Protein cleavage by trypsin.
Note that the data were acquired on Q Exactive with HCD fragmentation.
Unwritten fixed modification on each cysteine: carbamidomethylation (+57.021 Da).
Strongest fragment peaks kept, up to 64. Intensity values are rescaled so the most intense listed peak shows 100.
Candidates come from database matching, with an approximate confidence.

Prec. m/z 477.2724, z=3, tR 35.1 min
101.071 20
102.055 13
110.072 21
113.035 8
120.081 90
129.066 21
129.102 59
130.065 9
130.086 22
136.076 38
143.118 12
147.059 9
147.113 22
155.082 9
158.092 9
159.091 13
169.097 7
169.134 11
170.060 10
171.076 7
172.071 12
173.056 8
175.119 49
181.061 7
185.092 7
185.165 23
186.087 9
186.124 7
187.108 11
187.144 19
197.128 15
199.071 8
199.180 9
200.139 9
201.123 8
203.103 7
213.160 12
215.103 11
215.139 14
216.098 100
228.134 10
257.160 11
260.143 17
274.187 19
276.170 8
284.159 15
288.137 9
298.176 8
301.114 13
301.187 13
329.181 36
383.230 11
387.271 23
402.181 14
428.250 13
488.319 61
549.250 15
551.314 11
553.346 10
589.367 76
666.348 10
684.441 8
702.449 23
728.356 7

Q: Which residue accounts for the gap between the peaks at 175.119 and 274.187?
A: The spacing of 99.068 matches valine (V), whose residue mass is 99.068.

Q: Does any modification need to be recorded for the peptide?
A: The answer is no.

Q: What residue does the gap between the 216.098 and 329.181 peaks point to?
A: The gap is 113.083, which matches leucine or isoleucine (L/I), residue mass 113.084.

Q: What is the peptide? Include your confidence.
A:
#1 TNIVDGQLTTIVR	confident, 99%

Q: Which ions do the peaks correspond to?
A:
  101.071 imm(Q)
  158.092 y1-NH3
  175.119 y1
  199.071 b2-NH3
  216.098 b2
  257.160 y2-NH3
  274.187 y2
  301.114 int DGQ
  301.187 a3
  329.181 b3
  387.271 y3
  428.250 b4
  488.319 y4
  551.314 y10++
  589.367 y5
  684.441 y6-H2O
  702.449 y6
  728.356 b7

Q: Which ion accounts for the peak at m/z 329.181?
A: The ion b3 gives the peak at m/z 329.181; it corresponds to the first 3 residues (TNI), charge 1+.

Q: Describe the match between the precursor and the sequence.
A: Theoretical m/z = 477.2718, thus error = +1.2 ppm.

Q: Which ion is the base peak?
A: What appears at m/z 216.098 is b2, namely the first 2 residues (TN), charge 1+.